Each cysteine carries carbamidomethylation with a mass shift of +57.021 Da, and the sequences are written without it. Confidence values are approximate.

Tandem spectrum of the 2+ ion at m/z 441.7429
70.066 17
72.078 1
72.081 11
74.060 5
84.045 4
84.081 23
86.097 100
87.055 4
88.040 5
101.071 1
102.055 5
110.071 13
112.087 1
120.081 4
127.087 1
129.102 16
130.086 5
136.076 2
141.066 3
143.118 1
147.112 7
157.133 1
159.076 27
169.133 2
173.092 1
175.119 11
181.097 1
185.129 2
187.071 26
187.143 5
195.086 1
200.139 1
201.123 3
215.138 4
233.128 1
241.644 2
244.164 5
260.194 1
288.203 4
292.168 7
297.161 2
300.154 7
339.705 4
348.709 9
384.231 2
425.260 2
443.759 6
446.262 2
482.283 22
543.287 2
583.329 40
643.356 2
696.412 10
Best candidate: DALTGHLR
Confidence: 0.99
Modifications: none
Calculated mass: 881.4719 Da
Precursor error: -0.8 ppm
Bonds covered: 7 of 7
Order not fixed by the main ion series: none
Matched peaks: imm. L/I 86.097 | y5 583.329 | a2 159.076 | b2 187.071 | y4 482.283 | imm. H 110.071 | y1 175.119 | y6 696.412 | y6²⁺ 348.709 | b3 300.154 | y5²⁺ 292.168 | LT-CO internal 187.143 | a1 88.040 | imm. T 74.060 | y2 288.203 | y6-H2O²⁺ 339.705 | LT internal 215.138 | AL internal 185.129 | y3 425.260 | y4²⁺ 241.644 | y7²⁺ 384.231 | GH internal 195.086 | y4-NH3²⁺ 233.128 | imm. R-NH3 112.087 | AL-CO internal 157.133

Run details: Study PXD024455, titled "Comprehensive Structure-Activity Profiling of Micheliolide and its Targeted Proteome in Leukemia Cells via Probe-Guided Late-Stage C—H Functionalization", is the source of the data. The sample under study is from Homo sapiens. Sample conditions: strain: M9-ENL1; material: cell lysate; extract: neutravidin pull-down with biotinylated micheliolide probe. The digesting enzyme was trypsin. Spectra were recorded on Q Exactive Plus using HCD fragmentation.